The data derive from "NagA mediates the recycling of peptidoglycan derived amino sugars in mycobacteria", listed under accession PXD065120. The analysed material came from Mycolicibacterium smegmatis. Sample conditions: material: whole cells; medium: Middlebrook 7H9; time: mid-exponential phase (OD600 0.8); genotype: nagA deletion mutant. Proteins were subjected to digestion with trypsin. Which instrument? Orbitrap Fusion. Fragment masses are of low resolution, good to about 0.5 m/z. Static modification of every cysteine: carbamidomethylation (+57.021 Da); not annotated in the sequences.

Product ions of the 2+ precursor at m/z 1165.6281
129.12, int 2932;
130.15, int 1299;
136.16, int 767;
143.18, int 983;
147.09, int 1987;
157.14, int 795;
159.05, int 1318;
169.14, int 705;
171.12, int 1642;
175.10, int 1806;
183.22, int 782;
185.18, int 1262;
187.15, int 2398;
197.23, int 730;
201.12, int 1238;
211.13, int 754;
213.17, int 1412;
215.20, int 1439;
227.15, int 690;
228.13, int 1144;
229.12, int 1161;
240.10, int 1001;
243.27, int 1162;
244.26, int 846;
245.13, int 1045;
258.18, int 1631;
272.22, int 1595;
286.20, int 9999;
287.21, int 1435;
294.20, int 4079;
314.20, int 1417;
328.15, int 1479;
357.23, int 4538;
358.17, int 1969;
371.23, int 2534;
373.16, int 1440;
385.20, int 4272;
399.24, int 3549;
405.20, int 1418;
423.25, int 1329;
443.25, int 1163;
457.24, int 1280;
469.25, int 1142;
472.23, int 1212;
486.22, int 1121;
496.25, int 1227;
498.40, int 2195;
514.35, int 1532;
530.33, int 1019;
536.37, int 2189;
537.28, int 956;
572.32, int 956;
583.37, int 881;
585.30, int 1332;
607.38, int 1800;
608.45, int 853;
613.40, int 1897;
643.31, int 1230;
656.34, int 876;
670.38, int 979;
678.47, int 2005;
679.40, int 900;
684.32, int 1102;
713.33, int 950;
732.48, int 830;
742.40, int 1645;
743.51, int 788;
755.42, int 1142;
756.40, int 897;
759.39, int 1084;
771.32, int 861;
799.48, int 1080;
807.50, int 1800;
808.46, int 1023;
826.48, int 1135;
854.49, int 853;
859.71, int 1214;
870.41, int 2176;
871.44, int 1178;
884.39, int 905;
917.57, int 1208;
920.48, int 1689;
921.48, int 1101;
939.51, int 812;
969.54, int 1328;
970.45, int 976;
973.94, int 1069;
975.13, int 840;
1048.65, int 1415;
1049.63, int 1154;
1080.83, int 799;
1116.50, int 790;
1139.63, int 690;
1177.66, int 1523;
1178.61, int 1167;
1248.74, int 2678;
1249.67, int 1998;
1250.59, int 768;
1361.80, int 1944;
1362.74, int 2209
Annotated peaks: y1 +K at 147.09 | y2 +F at 294.20 | y3 +E at 423.25 | y4 +L at 536.37 | y5 +A at 607.38 | y6 +A at 678.47 | y7 +E at 807.50 | y8 +I at 920.48 | y9 +K at 1048.65 | y10 +E at 1177.66 | y11 +A at 1248.74 | y12 +L at 1361.80 | y15^2 +EQV at 859.71 | y19^2 at 1080.83 | b2 +VA at 171.12 | b3 +D at 286.20 | b4 +V at 385.20 | b5 +L at 498.40 | b6 +D at 613.40 | b7 +E at 742.40 | b8 +Q at 870.41 | b9 +V at 969.54 | y1-H2O at 129.12 | a2 at 143.18 | a3 at 258.18 | a4 at 357.23 | a6 at 585.30 | y4 M+1 at 537.28 | y5 M+1 at 608.45 | y6 M+1 at 679.40 | b7 M+1 at 743.51 | y7 M+1 at 808.46 | b8 M+1 at 871.44 | y8 M+1 at 921.48 | b9 M+1 at 970.45 | y9 M+1 at 1049.63 | y10 M+1 at 1178.61 | y11 M+1 at 1249.67
Candidates: {"VADVLDEQVLAEKIEAALEFK": 0.99}
Chemical formula: C105H172N24O35 | Theoretical neutral mass: 2329.2417 Da | Precursor error: -0.0 ppm | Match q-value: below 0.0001 | Species: Mycolicibacterium smegmatis | Precursor neutral mass: 2329.242 Da | Residues the ladder does not order: V1-A2